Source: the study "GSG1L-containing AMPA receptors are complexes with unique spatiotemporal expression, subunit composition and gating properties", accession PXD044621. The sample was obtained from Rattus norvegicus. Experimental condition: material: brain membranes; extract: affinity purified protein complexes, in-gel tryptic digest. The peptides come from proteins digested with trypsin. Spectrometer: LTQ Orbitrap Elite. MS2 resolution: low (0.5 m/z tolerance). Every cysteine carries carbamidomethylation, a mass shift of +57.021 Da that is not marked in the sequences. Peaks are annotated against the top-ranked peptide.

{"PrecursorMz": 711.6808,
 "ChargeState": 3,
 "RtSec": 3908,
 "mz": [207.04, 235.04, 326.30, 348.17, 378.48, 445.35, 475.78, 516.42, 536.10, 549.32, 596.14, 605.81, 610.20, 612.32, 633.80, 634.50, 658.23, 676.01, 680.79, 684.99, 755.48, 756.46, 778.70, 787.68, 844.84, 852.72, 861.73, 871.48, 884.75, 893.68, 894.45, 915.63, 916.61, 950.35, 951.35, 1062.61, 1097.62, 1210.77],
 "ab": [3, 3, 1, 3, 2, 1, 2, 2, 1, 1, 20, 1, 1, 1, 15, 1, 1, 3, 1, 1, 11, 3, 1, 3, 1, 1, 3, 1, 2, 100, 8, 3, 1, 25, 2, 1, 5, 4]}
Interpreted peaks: 755.48 is y6+, 378.48 is y6++, 915.63 is y7+ +C, 1062.61 is y8+ +F, 787.68 is y12++, 893.68 is y14++ +PD, 596.14 is y14+++, 950.35 is y15++ +I, 633.80 is y15+++, 235.04 is b2+ +SF, 348.17 is b3+ +I, 207.04 is a2+, 756.46 is y6+ isotope, 916.61 is y7+ isotope
ID: SFIPDQHM(ox)VFCPEQLLR (0.99)
Chemical formula: C95H145N25O27S2
Calculated monoisotopic mass: 2132.0183 Da
Error: +1.1 ppm
Share of listed intensity explained: 80%
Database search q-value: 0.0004
Measured neutral mass: 2132.021 Da
Stretches of unproven order: S1-F2, P4-D5, Q6-V9, P12-R17